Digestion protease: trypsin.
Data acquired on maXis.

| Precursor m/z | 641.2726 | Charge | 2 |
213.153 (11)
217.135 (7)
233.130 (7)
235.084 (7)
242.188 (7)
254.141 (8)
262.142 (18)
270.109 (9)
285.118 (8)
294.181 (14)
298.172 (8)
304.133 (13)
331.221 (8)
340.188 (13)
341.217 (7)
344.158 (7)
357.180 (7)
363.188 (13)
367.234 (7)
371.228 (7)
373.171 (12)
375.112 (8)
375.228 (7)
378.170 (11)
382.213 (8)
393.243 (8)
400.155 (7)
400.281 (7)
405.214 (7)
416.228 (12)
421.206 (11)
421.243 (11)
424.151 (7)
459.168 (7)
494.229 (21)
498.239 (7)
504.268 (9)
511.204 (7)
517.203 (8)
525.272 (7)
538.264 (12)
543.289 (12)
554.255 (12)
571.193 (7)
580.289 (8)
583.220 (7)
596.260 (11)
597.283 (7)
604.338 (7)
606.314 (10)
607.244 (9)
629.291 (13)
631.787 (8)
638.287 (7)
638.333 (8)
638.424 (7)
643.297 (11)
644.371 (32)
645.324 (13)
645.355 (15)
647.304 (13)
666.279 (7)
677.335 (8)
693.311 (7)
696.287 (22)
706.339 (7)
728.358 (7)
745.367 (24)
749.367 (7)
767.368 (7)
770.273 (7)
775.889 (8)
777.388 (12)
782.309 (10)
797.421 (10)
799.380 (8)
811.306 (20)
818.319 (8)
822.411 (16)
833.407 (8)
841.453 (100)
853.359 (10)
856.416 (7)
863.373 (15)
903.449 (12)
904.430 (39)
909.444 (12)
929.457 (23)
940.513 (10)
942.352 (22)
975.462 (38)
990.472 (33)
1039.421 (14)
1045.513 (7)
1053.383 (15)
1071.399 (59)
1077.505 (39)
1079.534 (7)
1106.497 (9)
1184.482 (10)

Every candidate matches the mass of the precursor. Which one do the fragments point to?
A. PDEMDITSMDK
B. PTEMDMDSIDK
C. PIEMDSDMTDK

The answer is PIEMDSDMTDK, option C. Per candidate, the matched b and y ions number 2 for A, 3 for B and 8 for C.

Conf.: 0.99
Ions assigned: {"262.142": "y2", "340.188": "b3", "363.188": "y3", "494.229": "y4", "696.287": "y6", "942.352": "y8", "1053.383": "y9-H2O", "1071.399": "y9", "1184.482": "y10"}